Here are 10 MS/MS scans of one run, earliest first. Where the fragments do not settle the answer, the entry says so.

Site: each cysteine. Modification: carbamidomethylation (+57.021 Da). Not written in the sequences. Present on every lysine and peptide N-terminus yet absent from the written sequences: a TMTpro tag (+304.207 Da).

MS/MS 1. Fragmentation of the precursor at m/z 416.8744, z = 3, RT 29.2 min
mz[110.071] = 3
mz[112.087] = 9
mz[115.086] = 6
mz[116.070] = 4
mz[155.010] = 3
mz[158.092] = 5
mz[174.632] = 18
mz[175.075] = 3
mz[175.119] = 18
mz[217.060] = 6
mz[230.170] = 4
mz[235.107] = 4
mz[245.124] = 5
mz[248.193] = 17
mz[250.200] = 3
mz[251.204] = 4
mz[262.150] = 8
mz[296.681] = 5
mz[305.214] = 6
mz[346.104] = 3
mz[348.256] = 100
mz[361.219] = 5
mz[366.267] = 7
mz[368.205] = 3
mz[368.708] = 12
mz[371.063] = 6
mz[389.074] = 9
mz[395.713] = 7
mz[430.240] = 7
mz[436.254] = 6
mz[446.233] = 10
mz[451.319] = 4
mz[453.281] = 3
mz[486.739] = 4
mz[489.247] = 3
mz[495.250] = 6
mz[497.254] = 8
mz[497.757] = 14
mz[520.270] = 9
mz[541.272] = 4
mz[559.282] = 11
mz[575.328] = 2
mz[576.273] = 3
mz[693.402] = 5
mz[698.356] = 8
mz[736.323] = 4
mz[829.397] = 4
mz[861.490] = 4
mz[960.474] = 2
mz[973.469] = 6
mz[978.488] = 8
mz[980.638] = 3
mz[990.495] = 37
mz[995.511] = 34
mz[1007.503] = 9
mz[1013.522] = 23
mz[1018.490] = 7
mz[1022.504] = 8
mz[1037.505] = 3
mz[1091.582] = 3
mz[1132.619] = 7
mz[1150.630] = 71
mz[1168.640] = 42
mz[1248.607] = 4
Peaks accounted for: [(112.087, "imm(R-NH3)"), (158.092, "y1-NH3"), (175.119, "y1"), (245.124, "y2-NH3"), (262.150, "y2"), (296.681, "b2²⁺"), (305.214, "cleaved tag"), (361.219, "y3"), (395.713, "b4-H3PO4²⁺"), (430.240, "y4-H3PO4"), (436.254, "b1"), (559.282, "y5-H3PO4"), (575.328, "b2-NH3"), (693.402, "a3"), (1248.607, "prec")]
Best candidate: MRES[Phospho]VSR
Confidence: probable, 90%
Bond coverage: 5 of 6; Species: Rattus norvegicus; Residues whose order the peaks leave open: E3-S4

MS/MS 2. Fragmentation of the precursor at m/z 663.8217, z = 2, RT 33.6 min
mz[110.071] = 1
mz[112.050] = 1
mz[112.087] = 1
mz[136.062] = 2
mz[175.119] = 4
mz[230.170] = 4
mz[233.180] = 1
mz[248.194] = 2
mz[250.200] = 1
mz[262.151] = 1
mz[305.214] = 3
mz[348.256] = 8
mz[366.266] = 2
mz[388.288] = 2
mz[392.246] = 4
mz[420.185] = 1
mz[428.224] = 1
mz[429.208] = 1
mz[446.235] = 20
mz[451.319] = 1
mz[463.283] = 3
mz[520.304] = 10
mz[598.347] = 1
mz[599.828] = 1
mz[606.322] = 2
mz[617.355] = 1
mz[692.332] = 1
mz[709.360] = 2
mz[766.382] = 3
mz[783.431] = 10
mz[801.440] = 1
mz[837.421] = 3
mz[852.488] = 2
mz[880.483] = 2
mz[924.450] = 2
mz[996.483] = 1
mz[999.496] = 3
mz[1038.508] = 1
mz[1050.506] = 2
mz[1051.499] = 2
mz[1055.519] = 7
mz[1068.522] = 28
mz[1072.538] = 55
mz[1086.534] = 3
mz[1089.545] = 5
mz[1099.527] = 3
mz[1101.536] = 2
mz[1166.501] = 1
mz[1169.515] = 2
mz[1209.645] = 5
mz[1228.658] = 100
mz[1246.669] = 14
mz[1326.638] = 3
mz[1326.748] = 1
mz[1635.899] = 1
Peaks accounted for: [(112.087, "imm(R-NH3)"), (175.119, "y1"), (262.151, "y2"), (305.214, "cleaved tag"), (392.246, "b1"), (428.224, "y4-H2O"), (429.208, "y4-NH3"), (446.235, "y4"), (463.283, "b2"), (520.304, "b3"), (617.355, "b4"), (709.360, "y7-H3PO4"), (766.382, "y8-H3PO4"), (783.431, "b6-H3PO4"), (837.421, "y9-H3PO4"), (880.483, "b7-H3PO4"), (1326.638, "prec")]
Best candidate: SAGPPS[Phospho]PSSR
Confidence: confident, 99%
Bond coverage: 7 of 9; Species: Rattus norvegicus; Residues whose order the peaks leave open: P5-S6, P7-S8

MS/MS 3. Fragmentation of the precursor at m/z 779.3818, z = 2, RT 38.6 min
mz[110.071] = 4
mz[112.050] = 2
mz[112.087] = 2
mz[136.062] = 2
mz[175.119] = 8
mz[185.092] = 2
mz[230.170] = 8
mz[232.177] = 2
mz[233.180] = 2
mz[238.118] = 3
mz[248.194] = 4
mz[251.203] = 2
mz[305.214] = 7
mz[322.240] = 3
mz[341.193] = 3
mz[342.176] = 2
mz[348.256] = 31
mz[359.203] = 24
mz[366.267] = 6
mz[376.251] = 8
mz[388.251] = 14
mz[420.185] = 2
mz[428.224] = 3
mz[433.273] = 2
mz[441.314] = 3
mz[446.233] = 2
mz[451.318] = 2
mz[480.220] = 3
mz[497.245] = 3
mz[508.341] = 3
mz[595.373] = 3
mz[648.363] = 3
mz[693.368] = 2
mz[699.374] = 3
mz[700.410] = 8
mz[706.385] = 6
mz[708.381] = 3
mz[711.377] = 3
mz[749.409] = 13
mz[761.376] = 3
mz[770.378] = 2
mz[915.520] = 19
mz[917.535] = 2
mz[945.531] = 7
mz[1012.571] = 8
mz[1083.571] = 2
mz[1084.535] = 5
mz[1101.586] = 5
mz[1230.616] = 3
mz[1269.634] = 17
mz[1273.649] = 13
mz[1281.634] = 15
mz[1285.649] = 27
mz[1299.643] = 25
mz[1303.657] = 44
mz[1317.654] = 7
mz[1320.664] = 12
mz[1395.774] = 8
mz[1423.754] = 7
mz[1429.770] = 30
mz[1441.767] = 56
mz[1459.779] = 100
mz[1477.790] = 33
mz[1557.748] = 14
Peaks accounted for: [(112.087, "imm(R-NH3)"), (175.119, "y1"), (305.214, "cleaved tag"), (341.193, "y3-H2O"), (342.176, "y3-NH3"), (348.256, "a1"), (359.203, "y3"), (376.251, "b1"), (428.224, "y4-H3PO4"), (433.273, "b2"), (648.363, "b5"), (711.377, "y7-H3PO4"), (749.409, "b6"), (770.378, "prec-H2O²⁺"), (917.535, "a8"), (945.531, "b8"), (1084.535, "y12-H3PO4"), (1101.586, "b10-H3PO4"), (1557.748, "prec")]
Best candidate: AGGGTTPVSS[Phospho]PSR
Confidence: likely, 75%
Could also be: AGGGTTPVS[Phospho]SPSR [unlikely, 25%]

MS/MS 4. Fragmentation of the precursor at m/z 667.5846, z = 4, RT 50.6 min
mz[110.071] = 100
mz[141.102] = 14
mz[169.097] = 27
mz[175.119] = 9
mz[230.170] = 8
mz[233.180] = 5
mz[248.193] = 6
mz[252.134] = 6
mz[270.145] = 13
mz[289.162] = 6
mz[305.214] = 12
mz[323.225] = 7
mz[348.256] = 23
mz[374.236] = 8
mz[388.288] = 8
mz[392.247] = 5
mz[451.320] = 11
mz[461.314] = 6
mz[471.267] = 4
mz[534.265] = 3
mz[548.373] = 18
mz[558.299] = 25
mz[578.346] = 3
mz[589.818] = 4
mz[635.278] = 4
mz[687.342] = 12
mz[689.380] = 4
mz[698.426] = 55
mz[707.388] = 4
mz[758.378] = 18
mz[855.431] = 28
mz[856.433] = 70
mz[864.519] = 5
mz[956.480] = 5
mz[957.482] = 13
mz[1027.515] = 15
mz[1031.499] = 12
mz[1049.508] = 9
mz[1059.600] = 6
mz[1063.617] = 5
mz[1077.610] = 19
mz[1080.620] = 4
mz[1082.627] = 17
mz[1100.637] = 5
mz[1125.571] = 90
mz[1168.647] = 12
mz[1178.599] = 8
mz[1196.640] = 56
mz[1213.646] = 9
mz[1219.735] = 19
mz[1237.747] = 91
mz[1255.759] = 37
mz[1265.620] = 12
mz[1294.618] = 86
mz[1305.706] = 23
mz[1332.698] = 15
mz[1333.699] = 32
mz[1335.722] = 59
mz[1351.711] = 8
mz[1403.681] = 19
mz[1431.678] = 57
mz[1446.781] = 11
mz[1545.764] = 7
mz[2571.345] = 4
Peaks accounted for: [(110.071, "imm(H)"), (175.119, "y1"), (252.134, "internal PAT-H2O"), (270.145, "internal PAT"), (305.214, "cleaved tag"), (461.314, "b1"), (471.267, "y4"), (534.265, "b7²⁺"), (558.299, "y5"), (635.278, "internal PSSPEH"), (687.342, "y6"), (698.426, "b4-H3PO4"), (758.378, "y7"), (855.431, "y8"), (856.433, "b13²⁺"), (956.480, "y9"), (1027.515, "y10"), (1049.508, "b7-H2O"), (1332.698, "b10-H3PO4")]
Best candidate: RPAS[Phospho]PSSPEHLPATPAESPAQR
Confidence: probable, 90%
Could also be: RPASPSS[Phospho]PEHLPATPAESPAQR [unlikely, 5%]
Bond coverage: 10 of 21; Species: Rattus norvegicus; Residues whose order the peaks leave open: P2-S7, P8-P12, P19-Q21

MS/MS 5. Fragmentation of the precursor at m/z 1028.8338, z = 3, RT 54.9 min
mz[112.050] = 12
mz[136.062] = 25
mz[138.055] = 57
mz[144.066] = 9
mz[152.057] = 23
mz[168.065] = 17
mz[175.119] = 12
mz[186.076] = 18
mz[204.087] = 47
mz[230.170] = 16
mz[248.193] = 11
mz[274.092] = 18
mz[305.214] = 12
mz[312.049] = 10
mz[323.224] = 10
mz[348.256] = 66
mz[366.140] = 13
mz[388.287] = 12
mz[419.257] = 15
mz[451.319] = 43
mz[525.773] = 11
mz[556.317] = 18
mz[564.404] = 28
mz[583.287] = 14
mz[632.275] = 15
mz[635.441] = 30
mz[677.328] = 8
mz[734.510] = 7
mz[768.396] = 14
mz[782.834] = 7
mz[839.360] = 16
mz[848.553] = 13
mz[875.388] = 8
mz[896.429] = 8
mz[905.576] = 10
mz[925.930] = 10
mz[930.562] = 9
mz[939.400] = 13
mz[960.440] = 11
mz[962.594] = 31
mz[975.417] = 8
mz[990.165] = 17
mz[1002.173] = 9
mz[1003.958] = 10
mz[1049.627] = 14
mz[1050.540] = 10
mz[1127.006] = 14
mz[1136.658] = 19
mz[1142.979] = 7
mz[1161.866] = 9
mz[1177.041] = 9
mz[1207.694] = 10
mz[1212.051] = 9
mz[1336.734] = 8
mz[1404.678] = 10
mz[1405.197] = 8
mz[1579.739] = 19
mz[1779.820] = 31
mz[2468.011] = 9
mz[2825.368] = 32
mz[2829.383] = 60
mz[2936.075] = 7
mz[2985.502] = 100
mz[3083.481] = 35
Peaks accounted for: [(305.214, "cleaved tag"), (419.257, "b1"), (451.319, "y1"), (525.773, "b7-H3PO4²⁺"), (556.317, "b2"), (564.404, "y2"), (583.287, "b8-H3PO4²⁺"), (632.275, "b8²⁺"), (635.441, "y3"), (677.328, "b10-H3PO4²⁺"), (734.510, "y4"), (768.396, "b4"), (839.360, "b12²⁺"), (848.553, "y6"), (905.576, "y7"), (925.930, "b15-H3PO4²⁺"), (939.400, "b14²⁺"), (962.594, "y8"), (1049.627, "y9"), (1050.540, "b7-H3PO4"), (1127.006, "b21-H3PO4²⁺"), (1136.658, "y10"), (1207.694, "y11"), (1212.051, "b23-H3PO4²⁺"), (1336.734, "y12"), (1579.739, "b12-H3PO4"), (1779.820, "b14-H3PO4")]
Best candidate: NHPDRGS[Phospho]DTSPEAEASSGGGGVALK
Confidence: confident, 99%
Bond coverage: 16 of 24; Species: Rattus norvegicus; Residues whose order the peaks leave open: P3-D4, R5-D8, T9-E12

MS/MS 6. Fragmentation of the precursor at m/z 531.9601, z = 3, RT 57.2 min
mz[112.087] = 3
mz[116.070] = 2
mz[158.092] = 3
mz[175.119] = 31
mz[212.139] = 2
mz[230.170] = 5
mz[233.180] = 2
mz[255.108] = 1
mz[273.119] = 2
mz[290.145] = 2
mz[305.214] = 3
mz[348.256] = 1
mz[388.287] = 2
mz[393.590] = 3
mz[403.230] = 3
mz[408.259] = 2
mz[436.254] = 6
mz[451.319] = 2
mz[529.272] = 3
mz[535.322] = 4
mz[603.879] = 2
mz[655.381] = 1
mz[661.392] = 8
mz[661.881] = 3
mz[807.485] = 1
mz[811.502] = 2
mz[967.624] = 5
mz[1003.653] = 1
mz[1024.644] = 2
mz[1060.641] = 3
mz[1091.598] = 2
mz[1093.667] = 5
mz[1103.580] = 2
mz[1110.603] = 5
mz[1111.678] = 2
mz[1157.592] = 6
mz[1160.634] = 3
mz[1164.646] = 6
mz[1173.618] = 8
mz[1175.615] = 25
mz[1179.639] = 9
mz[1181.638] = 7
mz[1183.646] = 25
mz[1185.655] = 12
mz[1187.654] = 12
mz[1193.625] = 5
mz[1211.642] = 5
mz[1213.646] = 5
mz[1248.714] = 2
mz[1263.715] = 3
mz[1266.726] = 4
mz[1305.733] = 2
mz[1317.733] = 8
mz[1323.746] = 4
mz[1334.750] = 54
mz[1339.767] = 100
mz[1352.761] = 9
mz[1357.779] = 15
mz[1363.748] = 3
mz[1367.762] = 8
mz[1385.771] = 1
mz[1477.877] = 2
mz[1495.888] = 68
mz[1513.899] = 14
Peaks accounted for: [(112.087, "imm(R-NH3)"), (158.092, "y1-NH3"), (175.119, "y1"), (273.119, "y2-NH3"), (290.145, "y2"), (305.214, "cleaved tag"), (403.230, "y3"), (408.259, "a1"), (436.254, "b1"), (529.272, "y5-H3PO4"), (535.322, "b2"), (603.879, "b6-H3PO4²⁺"), (661.392, "b7-H3PO4²⁺"), (967.624, "b3"), (1024.644, "b4"), (1060.641, "y7-H3PO4"), (1093.667, "b5-H3PO4")]
Best candidate: MVKGS[Phospho]IDR
Confidence: confident, 99%
Bond coverage: 7 of 7; Species: Rattus norvegicus; Residues whose order the peaks leave open: none

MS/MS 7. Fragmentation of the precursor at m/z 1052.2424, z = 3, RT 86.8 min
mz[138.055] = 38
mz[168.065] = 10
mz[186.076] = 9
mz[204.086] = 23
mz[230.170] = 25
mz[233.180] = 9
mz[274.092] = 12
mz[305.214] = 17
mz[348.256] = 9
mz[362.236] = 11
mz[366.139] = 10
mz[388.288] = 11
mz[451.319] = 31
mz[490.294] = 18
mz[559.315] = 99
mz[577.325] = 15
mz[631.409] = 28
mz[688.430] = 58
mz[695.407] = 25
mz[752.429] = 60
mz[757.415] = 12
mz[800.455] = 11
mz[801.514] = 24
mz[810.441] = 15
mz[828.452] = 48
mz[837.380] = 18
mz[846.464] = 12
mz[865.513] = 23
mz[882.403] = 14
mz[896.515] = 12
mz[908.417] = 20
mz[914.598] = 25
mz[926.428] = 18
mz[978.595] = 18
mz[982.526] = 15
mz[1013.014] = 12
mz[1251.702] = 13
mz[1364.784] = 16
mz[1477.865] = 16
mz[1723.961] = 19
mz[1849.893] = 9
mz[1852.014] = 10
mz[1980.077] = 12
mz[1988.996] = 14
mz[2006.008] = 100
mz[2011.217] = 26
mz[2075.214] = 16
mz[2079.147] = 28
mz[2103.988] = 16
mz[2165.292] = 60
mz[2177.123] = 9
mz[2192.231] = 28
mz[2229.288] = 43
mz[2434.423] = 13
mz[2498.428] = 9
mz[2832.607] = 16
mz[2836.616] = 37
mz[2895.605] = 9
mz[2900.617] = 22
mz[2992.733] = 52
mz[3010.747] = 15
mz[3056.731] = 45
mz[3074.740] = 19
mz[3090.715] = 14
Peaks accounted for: [(305.214, "cleaved tag"), (362.236, "b1"), (451.319, "y1"), (490.294, "b2"), (559.315, "b3-H3PO4"), (631.409, "y3-CH4SO"), (688.430, "y4-CH4SO"), (695.407, "y3"), (752.429, "y4"), (757.415, "b5-H3PO4"), (801.514, "y5-CH4SO"), (828.452, "b6-H3PO4"), (837.380, "b5-H2O"), (865.513, "y5"), (896.515, "internal PGPPKD"), (908.417, "b6-H2O"), (914.598, "y6-CH4SO"), (926.428, "b6"), (978.595, "y6"), (982.526, "b8-H3PO4"), (1723.961, "b12-H3PO4"), (1852.014, "b13-H3PO4"), (1980.077, "b15-H3PO4"), (1988.996, "b14-H2O"), (2011.217, "y14-CH4SO"), (2075.214, "y14"), (2079.147, "b16-H3PO4"), (2165.292, "y16-CH4SO"), (2177.123, "b16"), (2192.231, "b17-H3PO4"), (2229.288, "y16"), (2434.423, "y19-CH4SO"), (2498.428, "y19")]
Best candidate: GQS[Phospho]PTAPGPPKDQGAVLLGPM[Oxidation]K
Confidence: confident, 98%
Bond coverage: 10 of 21; Species: Rattus norvegicus; Residues whose order the peaks leave open: P4-A6, P7-G8, P9-V16, P20-M21

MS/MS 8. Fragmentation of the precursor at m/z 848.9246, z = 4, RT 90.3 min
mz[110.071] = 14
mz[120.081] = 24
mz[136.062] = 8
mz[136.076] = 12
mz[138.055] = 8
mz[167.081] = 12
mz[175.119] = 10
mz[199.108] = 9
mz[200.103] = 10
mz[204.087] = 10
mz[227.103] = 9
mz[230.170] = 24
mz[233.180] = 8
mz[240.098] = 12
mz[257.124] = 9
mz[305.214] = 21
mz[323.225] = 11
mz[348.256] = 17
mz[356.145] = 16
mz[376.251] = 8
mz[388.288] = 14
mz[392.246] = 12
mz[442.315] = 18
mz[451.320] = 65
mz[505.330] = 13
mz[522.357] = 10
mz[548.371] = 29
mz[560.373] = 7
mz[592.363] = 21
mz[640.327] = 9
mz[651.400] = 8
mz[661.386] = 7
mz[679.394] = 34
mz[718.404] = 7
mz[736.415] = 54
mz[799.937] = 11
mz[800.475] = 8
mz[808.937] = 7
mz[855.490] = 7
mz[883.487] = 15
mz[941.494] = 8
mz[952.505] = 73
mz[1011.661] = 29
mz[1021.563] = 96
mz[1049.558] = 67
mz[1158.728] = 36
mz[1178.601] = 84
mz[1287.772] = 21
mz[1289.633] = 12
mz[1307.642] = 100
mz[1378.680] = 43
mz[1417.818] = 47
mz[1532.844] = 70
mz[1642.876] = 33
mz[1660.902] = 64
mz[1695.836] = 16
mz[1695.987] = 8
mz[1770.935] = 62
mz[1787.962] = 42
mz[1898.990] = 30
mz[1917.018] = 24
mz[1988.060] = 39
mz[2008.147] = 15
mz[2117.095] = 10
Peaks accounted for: [(120.081, "imm(F)"), (199.108, "internal PE-CO"), (200.103, "internal AQ"), (227.103, "internal PE"), (257.124, "internal QQ"), (305.214, "cleaved tag"), (356.145, "internal PEE"), (392.246, "b1"), (442.315, "y2²⁺"), (451.320, "y1"), (505.330, "b2"), (592.363, "b3"), (651.400, "a4"), (661.386, "b4-H2O"), (679.394, "b4"), (718.404, "b5-H2O"), (736.415, "b5"), (855.490, "a6"), (883.487, "b6"), (952.505, "b7-H3PO4"), (1049.558, "b8-H3PO4"), (1178.601, "b9-H3PO4"), (1307.642, "b10-H3PO4"), (1378.680, "b11-H3PO4"), (1417.818, "y6"), (1532.844, "y7"), (1660.902, "y8"), (1770.935, "y9-H2O"), (1917.018, "y10"), (1988.060, "y11"), (2117.095, "y12")]
Best candidate: SLSSGFS[Phospho]PEEAQQQDEEFEKK
Confidence: confident, 99%
Bond coverage: 14 of 20; Species: Rattus norvegicus; Residues whose order the peaks leave open: S7-E9, E16-E19

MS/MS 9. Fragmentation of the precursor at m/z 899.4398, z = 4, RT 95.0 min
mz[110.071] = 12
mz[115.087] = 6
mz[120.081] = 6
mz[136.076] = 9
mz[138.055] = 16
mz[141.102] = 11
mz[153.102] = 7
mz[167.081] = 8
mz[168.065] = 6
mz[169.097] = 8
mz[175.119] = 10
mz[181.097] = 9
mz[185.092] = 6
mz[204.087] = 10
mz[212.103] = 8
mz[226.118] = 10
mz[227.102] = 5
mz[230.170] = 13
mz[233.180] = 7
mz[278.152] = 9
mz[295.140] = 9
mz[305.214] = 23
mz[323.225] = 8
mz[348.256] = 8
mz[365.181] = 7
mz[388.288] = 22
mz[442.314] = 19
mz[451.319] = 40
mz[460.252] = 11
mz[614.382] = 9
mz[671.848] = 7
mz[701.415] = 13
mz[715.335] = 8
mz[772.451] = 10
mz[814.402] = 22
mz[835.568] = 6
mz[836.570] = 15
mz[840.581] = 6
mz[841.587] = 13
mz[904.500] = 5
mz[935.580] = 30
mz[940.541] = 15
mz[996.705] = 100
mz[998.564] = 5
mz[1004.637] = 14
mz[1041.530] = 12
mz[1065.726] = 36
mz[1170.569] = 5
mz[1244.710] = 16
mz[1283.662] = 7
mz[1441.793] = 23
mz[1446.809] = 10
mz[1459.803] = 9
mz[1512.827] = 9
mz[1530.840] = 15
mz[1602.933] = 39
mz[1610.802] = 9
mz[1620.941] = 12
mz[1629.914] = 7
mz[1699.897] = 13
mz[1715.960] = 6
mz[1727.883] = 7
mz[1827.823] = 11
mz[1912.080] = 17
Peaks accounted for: [(136.076, "imm(Y)"), (305.214, "cleaved tag"), (451.319, "y1"), (614.382, "y2"), (701.415, "y3"), (715.335, "b4"), (772.451, "y4"), (940.541, "y6"), (1827.823, "b13")]
Best candidate: SS[Phospho]GVWDSPELDRNPAAEAASTEPAASYK
Confidence: possible, 55%
Could also be: S[Phospho]SGVWDSPELDRNPAAEAASTEPAASYK [unlikely, 25%]; SSGVWDS[Phospho]PELDRNPAAEAASTEPAASYK [unlikely, 10%]
Species: Rattus norvegicus

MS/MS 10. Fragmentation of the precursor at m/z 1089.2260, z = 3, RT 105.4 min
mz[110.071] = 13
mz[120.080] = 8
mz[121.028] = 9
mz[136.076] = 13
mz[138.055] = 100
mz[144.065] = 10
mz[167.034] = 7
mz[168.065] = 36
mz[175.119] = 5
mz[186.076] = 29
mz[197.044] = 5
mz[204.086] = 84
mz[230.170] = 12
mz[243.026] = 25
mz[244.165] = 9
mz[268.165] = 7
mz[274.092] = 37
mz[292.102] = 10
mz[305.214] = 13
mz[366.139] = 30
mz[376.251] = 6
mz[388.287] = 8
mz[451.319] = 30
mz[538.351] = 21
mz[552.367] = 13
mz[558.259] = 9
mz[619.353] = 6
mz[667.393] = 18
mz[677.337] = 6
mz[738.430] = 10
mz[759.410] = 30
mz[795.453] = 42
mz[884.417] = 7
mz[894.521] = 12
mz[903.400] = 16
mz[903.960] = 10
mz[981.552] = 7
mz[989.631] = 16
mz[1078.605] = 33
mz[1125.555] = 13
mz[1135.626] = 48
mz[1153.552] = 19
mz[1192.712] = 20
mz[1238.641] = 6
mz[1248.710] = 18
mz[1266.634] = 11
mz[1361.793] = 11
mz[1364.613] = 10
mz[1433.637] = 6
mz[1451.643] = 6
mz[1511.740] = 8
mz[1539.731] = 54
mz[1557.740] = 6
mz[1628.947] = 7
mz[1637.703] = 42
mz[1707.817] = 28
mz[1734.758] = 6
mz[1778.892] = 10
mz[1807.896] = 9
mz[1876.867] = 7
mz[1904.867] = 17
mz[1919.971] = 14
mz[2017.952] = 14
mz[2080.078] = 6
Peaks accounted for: [(110.071, "imm(H)"), (268.165, "internal PAV"), (305.214, "cleaved tag"), (376.251, "b1"), (451.319, "y1"), (538.351, "y2"), (619.353, "b3"), (667.393, "y3"), (677.337, "b10-H3PO4²⁺"), (738.430, "y4"), (759.410, "b5-H3PO4"), (795.453, "y5"), (894.521, "y6"), (903.400, "b14²⁺"), (981.552, "y7"), (1078.605, "y8"), (1135.626, "y9"), (1153.552, "b8-H3PO4"), (1248.710, "y10"), (1266.634, "b9-H3PO4"), (1361.793, "y11"), (1364.613, "b9"), (1433.637, "b10-H2O"), (1451.643, "b10"), (1539.731, "b12-H3PO4"), (1628.947, "y14"), (1637.703, "b12"), (1707.817, "b14-H3PO4"), (1734.758, "b13"), (1876.867, "a15"), (1904.867, "b15"), (1919.971, "b16-H3PO4"), (2017.952, "b16")]
Best candidate: AGWAS[Phospho]PCHLSGEPAVLLGPSVGAESK
Confidence: confident, 99%
Bond coverage: 18 of 25; Residues whose order the peaks leave open: G2-W3, A4-L9, G11-E12

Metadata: Species sampled: Rattus norvegicus. The sample: material: hippocampus; time: aged (70 weeks old at start); extract: phosphopeptide enrichment; tmt mix: ethanol gavage and water gavage rats; fraction: 5. Digestion enzyme: trypsin. Which instrument? Q Exactive HF.